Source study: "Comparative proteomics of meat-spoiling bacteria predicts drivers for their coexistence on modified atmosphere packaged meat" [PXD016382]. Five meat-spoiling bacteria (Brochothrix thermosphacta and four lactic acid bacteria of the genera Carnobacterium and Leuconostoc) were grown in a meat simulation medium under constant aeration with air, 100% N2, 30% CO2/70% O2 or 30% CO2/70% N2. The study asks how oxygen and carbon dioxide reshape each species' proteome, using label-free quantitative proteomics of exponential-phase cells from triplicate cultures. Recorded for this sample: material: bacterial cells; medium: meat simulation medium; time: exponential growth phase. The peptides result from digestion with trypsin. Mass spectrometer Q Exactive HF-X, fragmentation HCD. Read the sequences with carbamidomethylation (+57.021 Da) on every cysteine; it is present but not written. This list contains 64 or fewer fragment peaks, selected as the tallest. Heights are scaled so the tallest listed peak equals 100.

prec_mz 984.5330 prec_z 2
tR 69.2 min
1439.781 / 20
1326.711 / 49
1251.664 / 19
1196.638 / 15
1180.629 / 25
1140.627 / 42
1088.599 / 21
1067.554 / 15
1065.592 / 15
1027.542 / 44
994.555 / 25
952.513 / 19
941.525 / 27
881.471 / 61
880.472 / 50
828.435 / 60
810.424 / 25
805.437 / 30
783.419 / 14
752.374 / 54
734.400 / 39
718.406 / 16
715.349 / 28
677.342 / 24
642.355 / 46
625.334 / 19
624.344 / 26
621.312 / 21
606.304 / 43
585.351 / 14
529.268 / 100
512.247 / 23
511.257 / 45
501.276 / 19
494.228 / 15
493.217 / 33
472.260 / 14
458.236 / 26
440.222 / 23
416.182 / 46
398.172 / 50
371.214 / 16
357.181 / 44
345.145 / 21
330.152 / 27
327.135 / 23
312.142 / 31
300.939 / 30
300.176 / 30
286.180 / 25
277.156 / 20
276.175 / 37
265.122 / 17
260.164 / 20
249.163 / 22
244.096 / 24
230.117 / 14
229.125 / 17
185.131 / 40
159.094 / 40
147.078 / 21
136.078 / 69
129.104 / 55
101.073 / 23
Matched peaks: y2 147.078, y3 260.164, y7 752.374, y8 880.472, y9 1027.542, y10 1140.627, y11 1326.711, y12 1439.781, b2 229.125, b3 357.181, b5 529.268, b6 642.355, b7 828.435, b8 941.525, b9 1088.599, b4-H2O 440.222, b5-H2O 511.257, b5-NH3 512.247, b6-H2O 624.344, b7-H2O 810.424, a5 501.276, AL internal 185.131, QT internal 230.117, DQ internal 244.096, YL-CO internal 249.163, TY internal 265.122, FK internal 276.175, YL internal 277.156, TAL internal 286.180, LW internal 300.176, PMT-H2O internal 312.142, DQT-H2O internal 327.135, PMT internal 330.152, DQT internal 345.145, ALW internal 371.214, DQTA internal 416.182, TALW internal 472.260, PMTY internal 493.217, PMTYL internal 606.304, PMTYLA internal 677.342, Q immonium 101.073, Y immonium 136.078, W immonium 159.094
Likeliest peptide: IDQTALWLFKPMTYLAG (toss-up); alternatively IDQTAIWLFKPMTYLAG (toss-up)